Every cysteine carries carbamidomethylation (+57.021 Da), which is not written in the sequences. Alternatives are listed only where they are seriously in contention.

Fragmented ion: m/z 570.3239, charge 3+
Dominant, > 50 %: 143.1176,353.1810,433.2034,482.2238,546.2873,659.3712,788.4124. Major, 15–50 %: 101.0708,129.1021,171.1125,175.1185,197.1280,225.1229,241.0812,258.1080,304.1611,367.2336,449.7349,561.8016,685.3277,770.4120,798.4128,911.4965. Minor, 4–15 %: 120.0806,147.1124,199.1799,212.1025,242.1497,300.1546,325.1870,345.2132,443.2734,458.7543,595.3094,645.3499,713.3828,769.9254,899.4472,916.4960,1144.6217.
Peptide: GIID(-h2o)AILDGSIDKAPTK
How sure: 0.35
Fragment assignments: y6+ at 659.3712, a2+ at 143.1176, b2+ at 171.1125, y1-H2O+ at 129.1021, y15++ at 769.9254, y14++ at 713.3828, y3+ at 345.2132, y1+ at 147.1124, y11+ at 1144.6217, y9++ at 458.7543

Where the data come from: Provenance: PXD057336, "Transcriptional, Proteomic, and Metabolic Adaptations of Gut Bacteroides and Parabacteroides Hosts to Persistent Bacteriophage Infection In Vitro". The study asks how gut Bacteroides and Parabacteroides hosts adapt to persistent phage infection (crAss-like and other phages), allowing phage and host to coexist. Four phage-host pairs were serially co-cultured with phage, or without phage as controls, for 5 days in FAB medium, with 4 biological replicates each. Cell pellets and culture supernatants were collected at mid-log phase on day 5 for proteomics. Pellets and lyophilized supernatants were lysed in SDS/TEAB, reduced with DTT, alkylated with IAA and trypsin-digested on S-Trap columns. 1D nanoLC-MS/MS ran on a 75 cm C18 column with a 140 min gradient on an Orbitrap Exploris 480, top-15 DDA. Protein cleavage by trypsin. Instrument used: Orbitrap Exploris 480. Fragmentation used: HCD.